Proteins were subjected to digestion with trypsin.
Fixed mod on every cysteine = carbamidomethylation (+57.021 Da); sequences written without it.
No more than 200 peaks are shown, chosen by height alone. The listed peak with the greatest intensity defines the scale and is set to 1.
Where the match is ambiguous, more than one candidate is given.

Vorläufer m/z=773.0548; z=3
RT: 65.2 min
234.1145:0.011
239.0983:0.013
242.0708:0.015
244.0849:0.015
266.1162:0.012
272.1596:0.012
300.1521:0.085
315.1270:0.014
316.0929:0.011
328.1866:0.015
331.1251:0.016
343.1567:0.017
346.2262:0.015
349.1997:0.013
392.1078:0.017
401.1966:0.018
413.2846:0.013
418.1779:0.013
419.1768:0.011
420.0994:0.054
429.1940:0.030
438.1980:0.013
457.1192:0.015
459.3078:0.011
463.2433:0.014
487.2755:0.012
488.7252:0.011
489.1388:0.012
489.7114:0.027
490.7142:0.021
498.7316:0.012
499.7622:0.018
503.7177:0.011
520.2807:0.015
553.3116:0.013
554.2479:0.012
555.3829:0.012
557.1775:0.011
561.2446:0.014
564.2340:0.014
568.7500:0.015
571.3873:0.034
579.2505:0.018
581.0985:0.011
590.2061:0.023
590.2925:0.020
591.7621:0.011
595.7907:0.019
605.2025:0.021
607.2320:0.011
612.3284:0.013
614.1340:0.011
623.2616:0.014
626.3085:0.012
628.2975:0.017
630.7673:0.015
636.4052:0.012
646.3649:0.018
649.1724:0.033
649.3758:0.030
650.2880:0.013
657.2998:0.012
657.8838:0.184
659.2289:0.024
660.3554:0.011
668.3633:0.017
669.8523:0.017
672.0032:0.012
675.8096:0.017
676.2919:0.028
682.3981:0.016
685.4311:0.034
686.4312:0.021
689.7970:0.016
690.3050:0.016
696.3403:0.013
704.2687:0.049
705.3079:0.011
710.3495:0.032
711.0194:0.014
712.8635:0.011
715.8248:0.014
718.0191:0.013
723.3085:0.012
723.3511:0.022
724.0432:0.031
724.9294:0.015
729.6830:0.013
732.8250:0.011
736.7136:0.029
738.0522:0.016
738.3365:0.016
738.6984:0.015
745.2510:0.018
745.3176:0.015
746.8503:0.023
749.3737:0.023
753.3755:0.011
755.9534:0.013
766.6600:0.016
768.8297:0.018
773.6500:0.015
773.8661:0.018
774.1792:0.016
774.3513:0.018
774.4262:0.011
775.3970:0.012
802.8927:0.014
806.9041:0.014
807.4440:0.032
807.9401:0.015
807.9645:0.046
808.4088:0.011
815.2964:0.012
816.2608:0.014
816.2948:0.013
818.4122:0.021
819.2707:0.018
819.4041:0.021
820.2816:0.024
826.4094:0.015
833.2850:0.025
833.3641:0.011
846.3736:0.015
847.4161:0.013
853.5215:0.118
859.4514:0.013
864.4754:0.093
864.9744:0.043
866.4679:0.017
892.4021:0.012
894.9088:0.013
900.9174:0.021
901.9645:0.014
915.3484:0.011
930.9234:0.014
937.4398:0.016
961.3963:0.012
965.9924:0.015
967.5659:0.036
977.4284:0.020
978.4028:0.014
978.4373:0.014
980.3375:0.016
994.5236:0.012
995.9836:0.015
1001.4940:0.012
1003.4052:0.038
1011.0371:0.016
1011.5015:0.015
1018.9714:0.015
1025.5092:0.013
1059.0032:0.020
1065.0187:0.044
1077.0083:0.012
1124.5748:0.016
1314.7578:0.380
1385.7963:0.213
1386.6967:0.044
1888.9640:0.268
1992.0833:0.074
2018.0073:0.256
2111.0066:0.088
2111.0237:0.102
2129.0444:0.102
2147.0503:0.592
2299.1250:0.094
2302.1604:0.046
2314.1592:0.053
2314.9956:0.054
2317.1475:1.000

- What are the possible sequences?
  AVEECN(deam)DLAPLHNPANLIGIR
Certainty: 0.90

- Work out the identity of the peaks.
  571.3873	y5
685.4311	y6
853.5215	y8
967.5659	y9
1314.7578	y12
657.8838	y12++
1385.7963	y13
807.4440	y15++
1888.9640	y17
2018.0073	y18
2147.0503	y19
749.3737	y20+++
300.1521	b3
429.1940	b4
819.2707	b7
1003.4052	b9
675.8096	b12++
732.8250	b13++
649.3758	y12-NH3++
2129.0444	y19-H2O
1065.0187	y19-H2O++
915.3484	b8-NH3
272.1596	a3
2317.1475	p
686.4312	y6 M+1
807.9401	y15++ M+1